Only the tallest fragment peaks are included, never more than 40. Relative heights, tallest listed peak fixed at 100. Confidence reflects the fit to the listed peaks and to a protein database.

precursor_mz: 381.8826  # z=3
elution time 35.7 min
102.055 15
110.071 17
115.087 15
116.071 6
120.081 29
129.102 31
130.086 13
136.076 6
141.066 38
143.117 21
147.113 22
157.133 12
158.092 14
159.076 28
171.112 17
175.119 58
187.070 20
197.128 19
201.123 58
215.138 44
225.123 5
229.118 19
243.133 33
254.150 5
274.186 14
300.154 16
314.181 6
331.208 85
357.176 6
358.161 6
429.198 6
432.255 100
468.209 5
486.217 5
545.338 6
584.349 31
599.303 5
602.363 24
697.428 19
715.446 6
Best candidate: ADLELGLTGVR
Confidence: 99%
Modifications: none
Formula: C49H86N14O17
Explained intensity: 76%
Bonds covered: 9 of 10
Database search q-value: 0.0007
Observed mass: 1142.626 Da
Annotation:
  175.12 y1
  274.19 y2
  331.21 y3
  432.26 y4
  545.34 y5
  602.36 y6
  715.45 y7
  187.07 b2
  300.15 b3
  429.20 b4
  599.30 b6
  158.09 y1-NH3
  314.18 y3-NH3
  584.35 y6-H2O
  697.43 y7-H2O
  159.08 a2
  143.12 LG-CO internal
  171.11 LG internal
  197.13 LT-H2O internal
  201.12 DL-CO internal
  215.14 LT internal
  225.12 LE-H2O internal
  229.12 DL internal
  243.13 LE internal
  358.16 DLE internal
  102.06 imm. E

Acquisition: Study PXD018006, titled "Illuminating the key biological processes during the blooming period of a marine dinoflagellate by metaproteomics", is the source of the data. Biological source: Prorocentrum donghaiense. Sample details: material: cells (field phytoplankton); setting: coastal sea, dinoflagellate bloom area; extract: tryptic peptides, high-pH reversed-phase fraction. Cleaved with trypsin. Spectra from Q Exactive HF, fragmentation method HCD.